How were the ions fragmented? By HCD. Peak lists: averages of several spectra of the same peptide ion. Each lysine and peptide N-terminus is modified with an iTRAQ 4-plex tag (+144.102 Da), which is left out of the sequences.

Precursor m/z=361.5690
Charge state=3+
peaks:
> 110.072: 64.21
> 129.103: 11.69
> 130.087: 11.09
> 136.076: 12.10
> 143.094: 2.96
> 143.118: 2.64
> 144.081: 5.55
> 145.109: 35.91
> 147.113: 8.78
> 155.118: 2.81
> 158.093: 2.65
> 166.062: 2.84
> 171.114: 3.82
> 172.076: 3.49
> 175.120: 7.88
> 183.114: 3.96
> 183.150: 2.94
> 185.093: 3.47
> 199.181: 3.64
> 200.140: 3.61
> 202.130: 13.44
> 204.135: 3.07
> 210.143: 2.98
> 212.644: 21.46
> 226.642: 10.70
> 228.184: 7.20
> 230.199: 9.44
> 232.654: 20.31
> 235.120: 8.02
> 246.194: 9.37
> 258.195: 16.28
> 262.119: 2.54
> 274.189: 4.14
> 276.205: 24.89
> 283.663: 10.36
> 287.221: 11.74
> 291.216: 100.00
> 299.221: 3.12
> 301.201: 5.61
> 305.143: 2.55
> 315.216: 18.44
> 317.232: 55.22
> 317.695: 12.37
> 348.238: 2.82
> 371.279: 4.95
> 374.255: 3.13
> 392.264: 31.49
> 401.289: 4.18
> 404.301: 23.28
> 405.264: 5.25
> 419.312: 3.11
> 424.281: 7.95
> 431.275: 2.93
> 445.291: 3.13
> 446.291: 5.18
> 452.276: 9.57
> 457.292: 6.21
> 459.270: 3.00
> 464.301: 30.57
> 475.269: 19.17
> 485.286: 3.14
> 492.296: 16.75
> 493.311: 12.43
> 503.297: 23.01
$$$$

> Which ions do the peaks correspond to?
y1 +K 291.216
y2 +L 404.301
b1 +G 202.130
b2 +I 315.216
b3 +H 452.276
b3++ 226.642
b4++ +N 283.663
y1-NH3 274.189
a2 287.221
a3 424.281
H immonium 110.072
whole tag 145.109

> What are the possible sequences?
1. GIHNLLK 99%